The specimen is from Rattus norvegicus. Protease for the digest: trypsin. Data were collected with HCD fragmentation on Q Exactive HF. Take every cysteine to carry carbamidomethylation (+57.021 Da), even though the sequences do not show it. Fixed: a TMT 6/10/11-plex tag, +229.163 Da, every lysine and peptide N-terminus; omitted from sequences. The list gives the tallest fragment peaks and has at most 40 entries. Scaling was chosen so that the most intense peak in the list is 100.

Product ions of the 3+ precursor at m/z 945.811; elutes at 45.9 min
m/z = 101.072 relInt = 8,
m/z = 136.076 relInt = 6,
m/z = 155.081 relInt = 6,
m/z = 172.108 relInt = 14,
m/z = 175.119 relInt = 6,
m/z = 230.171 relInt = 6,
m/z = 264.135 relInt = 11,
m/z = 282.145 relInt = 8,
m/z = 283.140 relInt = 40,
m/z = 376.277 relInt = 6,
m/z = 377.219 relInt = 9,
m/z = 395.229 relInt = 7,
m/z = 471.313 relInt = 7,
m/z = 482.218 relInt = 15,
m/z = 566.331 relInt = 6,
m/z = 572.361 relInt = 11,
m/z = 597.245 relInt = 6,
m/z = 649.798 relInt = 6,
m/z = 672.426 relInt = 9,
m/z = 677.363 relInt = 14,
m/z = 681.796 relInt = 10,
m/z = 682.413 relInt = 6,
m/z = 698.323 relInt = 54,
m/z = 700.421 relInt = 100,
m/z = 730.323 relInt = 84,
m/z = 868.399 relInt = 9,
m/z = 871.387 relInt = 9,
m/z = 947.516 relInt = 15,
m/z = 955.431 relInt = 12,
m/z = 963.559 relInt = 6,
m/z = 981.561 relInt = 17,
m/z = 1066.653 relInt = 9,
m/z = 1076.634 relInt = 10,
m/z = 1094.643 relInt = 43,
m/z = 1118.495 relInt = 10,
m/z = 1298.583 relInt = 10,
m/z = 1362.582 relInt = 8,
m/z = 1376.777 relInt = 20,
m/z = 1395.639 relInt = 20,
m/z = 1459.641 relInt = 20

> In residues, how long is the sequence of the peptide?
Residue count: 23.

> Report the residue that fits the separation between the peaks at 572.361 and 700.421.
The gap equals 128.060 and corresponds to glutamine (Q), which has a residue mass of 128.059.

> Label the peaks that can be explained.
175.12 y(1) +R
482.22 y(3) +CF
597.25 y(4) +D
868.40 y(7) +GTI
955.43 y(8) +S
1118.50 y(9) +Y
1362.58 y(11) +PM[+15.9949]
681.80 y(11)²⁺
1459.64 y(12) +P
730.32 y(12)²⁺
871.39 y(15)²⁺ +PGQ
471.31 b(2) +LQ
572.36 b(3) +T
700.42 b(4) +Q
981.56 b(7) +PPS
1094.64 b(8) +L
1376.78 b(11) +PGQ
1298.58 y(11)-CH4SO
649.80 y(11)-CH4SO²⁺
1395.64 y(12)-CH4SO
698.32 y(12)-CH4SO²⁺
682.41 b(4)-H2O
1076.63 b(8)-H2O
672.43 a(4)
1066.65 a(8)
155.08 int PG
264.14 int PPS-H2O
282.15 int PPS
283.14 int PGQ
395.23 int PPSL
101.07 imm. Q
136.08 imm. Y
230.17 whole tag

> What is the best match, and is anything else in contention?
{"LQTQPPSLPGQPPM[+15.9949]YSGTIDCFR": "99%"}